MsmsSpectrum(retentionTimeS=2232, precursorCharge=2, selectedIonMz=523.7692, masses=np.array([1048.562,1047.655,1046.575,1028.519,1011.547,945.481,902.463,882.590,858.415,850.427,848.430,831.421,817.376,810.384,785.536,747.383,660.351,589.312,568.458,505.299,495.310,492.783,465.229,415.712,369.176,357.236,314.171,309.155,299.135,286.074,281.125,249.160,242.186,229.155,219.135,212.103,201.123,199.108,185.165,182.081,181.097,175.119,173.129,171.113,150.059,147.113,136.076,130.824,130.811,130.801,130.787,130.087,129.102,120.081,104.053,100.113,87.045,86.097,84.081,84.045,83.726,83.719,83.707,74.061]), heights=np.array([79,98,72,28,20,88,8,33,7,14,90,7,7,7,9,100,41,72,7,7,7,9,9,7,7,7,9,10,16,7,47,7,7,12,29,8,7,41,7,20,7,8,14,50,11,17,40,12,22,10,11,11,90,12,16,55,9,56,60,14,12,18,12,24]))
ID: TPTSAPRSVM, 0.99
Mods: none | Precursor mass error: +1.2 ppm | Bond coverage: 6 of 9 | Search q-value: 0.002 | Neutral mass: 1045.524 Da | Residues the ladder does not order: P6-V9
Assigned peaks:
| m/z | ion |
|---|---|
| 74.061 | a1+ |
| 104.053 | immonium M |
| 150.059 | y1+ |
| 171.113 | a2+ |
| 181.097 | b2-H2O+ |
| 199.108 | b2+ |
| 369.176 | b4-H2O+ |
| 415.712 | y8-H2O++ |
| 589.312 | y5+ |
| 660.351 | y6+ |
| 747.383 | y7+ |
| 848.430 | y8+ |
| 945.481 | y9+ |

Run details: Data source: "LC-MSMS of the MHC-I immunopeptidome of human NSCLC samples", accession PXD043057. The sample under study is from Homo sapiens. Was there a digestion step? No, the peptides were measured without protease treatment. Acquisition instrument: orbitrap.